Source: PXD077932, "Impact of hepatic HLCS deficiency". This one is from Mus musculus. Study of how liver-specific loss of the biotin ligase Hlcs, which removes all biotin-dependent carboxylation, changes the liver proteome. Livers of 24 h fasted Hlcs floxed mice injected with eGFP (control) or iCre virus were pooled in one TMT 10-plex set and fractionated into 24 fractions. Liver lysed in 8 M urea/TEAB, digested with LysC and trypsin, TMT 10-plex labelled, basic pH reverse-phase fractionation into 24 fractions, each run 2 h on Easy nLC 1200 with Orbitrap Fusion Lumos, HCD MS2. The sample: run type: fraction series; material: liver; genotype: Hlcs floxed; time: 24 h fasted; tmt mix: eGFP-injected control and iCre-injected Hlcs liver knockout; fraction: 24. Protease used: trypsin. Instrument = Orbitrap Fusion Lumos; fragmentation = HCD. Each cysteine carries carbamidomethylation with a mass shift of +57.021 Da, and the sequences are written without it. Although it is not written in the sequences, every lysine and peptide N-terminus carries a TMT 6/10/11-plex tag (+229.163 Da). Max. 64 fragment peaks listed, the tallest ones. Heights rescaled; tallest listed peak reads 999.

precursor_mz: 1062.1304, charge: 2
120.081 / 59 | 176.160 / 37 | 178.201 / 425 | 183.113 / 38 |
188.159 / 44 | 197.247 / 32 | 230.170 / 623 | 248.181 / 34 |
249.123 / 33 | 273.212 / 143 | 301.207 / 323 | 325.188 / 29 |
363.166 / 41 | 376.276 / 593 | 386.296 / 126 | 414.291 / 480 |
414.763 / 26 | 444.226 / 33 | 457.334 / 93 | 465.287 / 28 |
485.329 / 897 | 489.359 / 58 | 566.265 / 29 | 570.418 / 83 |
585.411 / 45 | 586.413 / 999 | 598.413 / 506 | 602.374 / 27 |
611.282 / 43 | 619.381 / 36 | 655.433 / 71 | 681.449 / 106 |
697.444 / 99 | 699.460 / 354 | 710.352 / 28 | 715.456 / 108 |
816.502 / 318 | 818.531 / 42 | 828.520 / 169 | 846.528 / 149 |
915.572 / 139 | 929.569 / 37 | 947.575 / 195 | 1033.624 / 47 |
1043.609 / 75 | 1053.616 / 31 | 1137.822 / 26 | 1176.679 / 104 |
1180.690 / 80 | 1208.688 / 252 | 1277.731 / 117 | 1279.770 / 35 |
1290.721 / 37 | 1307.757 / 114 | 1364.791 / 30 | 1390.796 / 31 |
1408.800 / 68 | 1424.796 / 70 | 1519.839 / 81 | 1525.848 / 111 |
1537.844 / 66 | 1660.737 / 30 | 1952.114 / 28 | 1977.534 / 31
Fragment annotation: 376.28 (y1 +K), 489.36 (y2 +L), 586.41 (y3 +P), 715.46 (y4 +E), 816.50 (y5 +T), 915.57 (y6 +V), 1176.68 (y8 +NF), 1277.73 (y9 +T), 1424.80 (y10 +F), 1525.85 (y11 +T), 301.21 (b1 +A), 414.29 (b2 +L), 485.33 (b3 +A), 598.41 (b4 +I), 699.46 (b5 +T), 846.53 (b6 +F), 947.58 (b7 +T), 1208.69 (b9 +NF), 1307.76 (b10 +V), 1408.80 (b11 +T), 1537.84 (b12 +E), 697.44 (y4-H2O), 681.45 (b5-H2O), 828.52 (b6-H2O), 929.57 (b7-H2O), 1043.61 (b8-H2O), 1290.72 (b10-NH3), 1390.80 (b11-H2O), 1519.84 (b12-H2O), 273.21 (a1), 386.30 (a2), 457.33 (a3), 570.42 (a4), 818.53 (a6), 1180.69 (a9), 1053.62 (prec-NH3++), 249.12 (internal-TF), 363.17 (internal-FTN), 120.08 (imm F), 230.17 (intact tag)
Proposed sequence: ALAITFTNFVTEPLK (99%)
Chemical formula: C95[13C]8H165N19[15N]2O26
Precursor mass error: +0.9 ppm
Explained intensity: 87%
Protein match: Chloride channel CLIC-like protein 1 (Clcc1, Q99LI2)
Location: 299-313
Order not fixed by the main ion series: N8-F9